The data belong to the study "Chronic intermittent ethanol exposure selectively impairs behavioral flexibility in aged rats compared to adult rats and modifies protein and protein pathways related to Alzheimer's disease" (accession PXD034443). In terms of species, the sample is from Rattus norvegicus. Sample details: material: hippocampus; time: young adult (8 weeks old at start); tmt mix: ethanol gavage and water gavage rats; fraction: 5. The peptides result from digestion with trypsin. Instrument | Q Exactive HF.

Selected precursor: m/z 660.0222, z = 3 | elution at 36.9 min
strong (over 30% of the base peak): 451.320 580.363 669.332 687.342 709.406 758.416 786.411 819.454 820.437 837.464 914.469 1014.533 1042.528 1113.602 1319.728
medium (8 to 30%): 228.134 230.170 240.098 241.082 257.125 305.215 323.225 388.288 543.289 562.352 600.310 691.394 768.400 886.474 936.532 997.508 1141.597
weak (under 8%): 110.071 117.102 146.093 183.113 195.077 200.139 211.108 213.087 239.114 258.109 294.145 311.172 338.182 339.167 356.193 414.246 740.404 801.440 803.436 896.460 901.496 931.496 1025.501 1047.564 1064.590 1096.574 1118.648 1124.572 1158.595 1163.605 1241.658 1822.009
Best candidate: RGTVEGSVQQVQEEK(tmtpro)
Est. probability: 99%
Monoisotopic mass: 1977.0452 Da | Precursor mass error: -0.2 ppm | Share of listed intensity explained: 85% | Bonds covered: 11 of 14 | From protein: PHD finger protein 24 (Phf24, A0A8I6GMB9) | Location: 45-59 | Residues whose order the peaks leave open: R1-V4
Ions assigned: 786.41 = b(8) | 914.47 = b(9) | 1042.53 = b(10) | 687.34 = b(7) | 709.41 = y(3) | 758.42 = a(8) | 451.32 = y(1) | 837.46 = y(4) | 580.36 = y(2) | 669.33 = b(7)-H2O | 1113.60 = a(11) | 1014.53 = a(10) | 820.44 = y(4)-NH3 | 819.45 = y(4)-H2O | 1141.60 = b(11) | 886.47 = a(9) | 768.40 = b(8)-H2O | 562.35 = y(2)-H2O | 936.53 = y(5) | 543.29 = b(5) | 228.13 = internal VQ | 257.13 = internal QQ | 600.31 = b(6) | 691.39 = y(3)-H2O | 240.10 = internal QE-H2O | 305.22 = whole tag | 414.25 = b(4) | 1025.50 = b(10)-NH3 | 258.11 = internal QE | 200.14 = internal VQ-CO | 356.19 = internal VQQ | 1064.59 = y(6) | 1124.57 = b(11)-NH3 | 896.46 = b(9)-H2O | 1047.56 = y(6)-NH3